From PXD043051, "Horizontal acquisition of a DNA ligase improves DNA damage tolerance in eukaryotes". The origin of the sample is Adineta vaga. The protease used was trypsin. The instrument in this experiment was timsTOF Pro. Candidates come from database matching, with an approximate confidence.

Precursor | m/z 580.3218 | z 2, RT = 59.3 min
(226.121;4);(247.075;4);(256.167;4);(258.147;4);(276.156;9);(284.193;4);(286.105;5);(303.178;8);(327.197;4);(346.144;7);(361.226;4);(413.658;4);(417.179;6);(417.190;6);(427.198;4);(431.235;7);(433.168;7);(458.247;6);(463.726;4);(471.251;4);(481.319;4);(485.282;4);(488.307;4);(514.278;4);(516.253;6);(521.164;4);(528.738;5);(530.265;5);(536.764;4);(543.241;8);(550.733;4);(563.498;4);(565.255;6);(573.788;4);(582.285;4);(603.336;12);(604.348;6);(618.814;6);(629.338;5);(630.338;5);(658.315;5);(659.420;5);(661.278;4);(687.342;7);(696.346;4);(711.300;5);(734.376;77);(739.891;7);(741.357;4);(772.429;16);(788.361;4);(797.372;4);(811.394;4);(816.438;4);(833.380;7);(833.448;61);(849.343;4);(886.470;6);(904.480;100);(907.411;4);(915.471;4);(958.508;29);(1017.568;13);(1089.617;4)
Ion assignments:
ion	m/z
y8	904.480
y6	734.376
y7	833.448
y9	1017.568
y5	603.336
y2	276.156
internal-VMD	346.144
y8-H2O	886.470
internal-AVMD	417.179
y4	488.307
internal-MD	247.075
b3	256.167
y2-H2O	258.147
Sequence: AAIAVMDVIEK
ID confidence: 99%
Mods: none; Mass error: -2.4 ppm; Intensity explained: 52%; Measured neutral mass: 1158.629 Da